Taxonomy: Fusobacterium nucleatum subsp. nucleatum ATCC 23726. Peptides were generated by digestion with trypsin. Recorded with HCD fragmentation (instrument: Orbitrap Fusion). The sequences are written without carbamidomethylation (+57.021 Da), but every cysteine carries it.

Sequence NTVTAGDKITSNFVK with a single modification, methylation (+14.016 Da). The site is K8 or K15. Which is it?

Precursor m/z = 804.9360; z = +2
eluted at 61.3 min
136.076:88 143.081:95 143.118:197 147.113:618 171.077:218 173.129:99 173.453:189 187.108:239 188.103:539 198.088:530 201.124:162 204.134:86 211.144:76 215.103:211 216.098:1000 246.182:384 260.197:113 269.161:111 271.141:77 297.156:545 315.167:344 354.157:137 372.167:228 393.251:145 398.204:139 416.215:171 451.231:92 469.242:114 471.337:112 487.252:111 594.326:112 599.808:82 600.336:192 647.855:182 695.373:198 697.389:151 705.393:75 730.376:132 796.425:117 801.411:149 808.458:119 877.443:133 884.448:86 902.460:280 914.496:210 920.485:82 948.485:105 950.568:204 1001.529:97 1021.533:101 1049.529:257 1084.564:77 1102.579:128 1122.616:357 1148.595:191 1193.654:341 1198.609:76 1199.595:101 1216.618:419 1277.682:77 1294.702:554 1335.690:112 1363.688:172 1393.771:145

ion(s): y1 at 147.113, y2 at 246.182 and b12 at 1216.618 | fits: K8 | does not fit: K15. The modification resides on K8; written in full, NTVTAGDK(me)ITSNFVK.

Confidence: 90%
Peak annotations:
y1 147.11
internal TV-28 173.13
a2 188.10
b2-18 198.09
internal TV 201.12
b2 216.10
y2 246.18
b3-18 297.16
b3 315.17
y3 393.25
b4-18 398.20
b4 416.22
b5-18 469.24
b5 487.25
y5 594.33
b12-18(2+) 599.81
y12(2+) 647.86
y6 695.37
y13(2+) 697.39
prec-17(2+) 796.43
b8 801.41
y7 808.46
b9 914.50
y8 950.57
b11-18 1084.56
b11 1102.58
y10 1122.62
y11 1193.65
b12-18 1198.61
b12-17 1199.60
b12 1216.62
y12-17 1277.68
y12 1294.70
a13 1335.69
b13 1363.69
y13 1393.77